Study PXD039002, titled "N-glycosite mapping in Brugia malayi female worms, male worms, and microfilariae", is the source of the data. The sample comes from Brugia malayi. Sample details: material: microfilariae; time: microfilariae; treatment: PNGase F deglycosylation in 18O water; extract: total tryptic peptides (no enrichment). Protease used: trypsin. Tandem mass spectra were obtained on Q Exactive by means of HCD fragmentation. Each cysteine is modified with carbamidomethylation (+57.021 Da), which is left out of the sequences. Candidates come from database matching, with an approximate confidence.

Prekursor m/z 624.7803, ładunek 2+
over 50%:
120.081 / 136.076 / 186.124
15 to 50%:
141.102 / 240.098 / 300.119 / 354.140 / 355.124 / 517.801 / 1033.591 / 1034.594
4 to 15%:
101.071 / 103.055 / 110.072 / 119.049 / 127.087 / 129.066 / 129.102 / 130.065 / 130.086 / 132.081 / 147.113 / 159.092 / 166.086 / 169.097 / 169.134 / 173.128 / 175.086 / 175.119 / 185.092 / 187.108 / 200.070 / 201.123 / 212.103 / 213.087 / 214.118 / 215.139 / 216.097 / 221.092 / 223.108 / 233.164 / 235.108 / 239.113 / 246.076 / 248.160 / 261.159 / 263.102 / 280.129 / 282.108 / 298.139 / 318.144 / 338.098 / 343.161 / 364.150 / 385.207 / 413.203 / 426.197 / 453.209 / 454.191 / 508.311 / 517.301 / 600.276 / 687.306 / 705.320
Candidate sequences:
1) QQDVFSYTNF, strong
Modifications: none
Formula: C57H77N13O19
Monoisotopic mass: 1247.5459 Da
Precursor error: +0.1 ppm
Share of listed intensity explained: 40%
Bonds covered: 3 of 9
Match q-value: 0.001
Source protein: BMA-EFTU-2 (bma-eftu-2, A0A1U7F448)
Position in protein: 969-978
Residues whose order the peaks leave open: Q1-S6, Y7-T8
Assignments: a(1) 101.071, Imm-F 120.081, Imm-Y 136.076, y(1) 166.086, b(2)-H2O 239.113, b(2)-NH3 240.098, y(2)-NH3 263.102, y(2) 280.129, internal QDV 343.161, b(3)-H2O 354.140, b(3)-NH3 355.124, y(3)-NH3 364.150, b(4)-H2O 453.209, b(4)-NH3 454.191, b(5)-H2O 600.276, b(6)-H2O 687.306, b(6) 705.320